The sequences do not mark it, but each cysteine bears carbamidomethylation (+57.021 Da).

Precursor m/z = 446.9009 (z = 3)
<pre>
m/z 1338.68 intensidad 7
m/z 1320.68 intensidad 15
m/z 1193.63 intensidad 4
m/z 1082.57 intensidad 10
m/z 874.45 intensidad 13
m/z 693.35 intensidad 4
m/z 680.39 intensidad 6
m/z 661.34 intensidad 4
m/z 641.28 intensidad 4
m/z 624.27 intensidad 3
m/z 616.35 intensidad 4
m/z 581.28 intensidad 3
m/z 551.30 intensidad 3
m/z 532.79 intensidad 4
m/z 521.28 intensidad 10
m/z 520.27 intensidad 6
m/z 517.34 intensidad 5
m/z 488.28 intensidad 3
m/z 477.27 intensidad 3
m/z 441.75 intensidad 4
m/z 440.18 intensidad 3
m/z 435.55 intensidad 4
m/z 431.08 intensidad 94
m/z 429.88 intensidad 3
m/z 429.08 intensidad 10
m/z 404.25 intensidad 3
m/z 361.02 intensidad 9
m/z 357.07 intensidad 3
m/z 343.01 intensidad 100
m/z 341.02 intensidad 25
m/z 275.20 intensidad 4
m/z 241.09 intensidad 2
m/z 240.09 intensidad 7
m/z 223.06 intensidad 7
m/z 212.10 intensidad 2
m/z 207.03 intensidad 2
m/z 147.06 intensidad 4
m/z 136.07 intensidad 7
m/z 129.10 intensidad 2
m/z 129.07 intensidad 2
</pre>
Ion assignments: 275.20 (y2 +KK) | 404.25 (y3 +E) | 517.34 (y4 +L) | 680.39 (y5 +Y) | 441.75 (y7^2+ +TT) | 477.27 (y8^2+ +A) | 1082.57 (y9 +E) | 532.79 (y9-18^2+) | 240.09 (b2-17) | 440.18 (b4-17) | 641.28 (b6-18) | 1338.68 (p) | 136.07 (imm(Y))
Match: QQEATTYLEKK (0.90)
Molecular formula: C58H95N15O21
Theoretical neutral mass: 1337.6827 Da
Matched intensity: 16%
Backbone bonds with an ion: 7 of 10
Neutral mass: 1337.681 Da
Order not shown by the fragments: none

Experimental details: The sample: organism: Schwanniomyces etchellsii; strain: CECT 11406; material: yeast cells. Protein digestion was performed with trypsin. These spectra were measured on TripleTOF 6600+.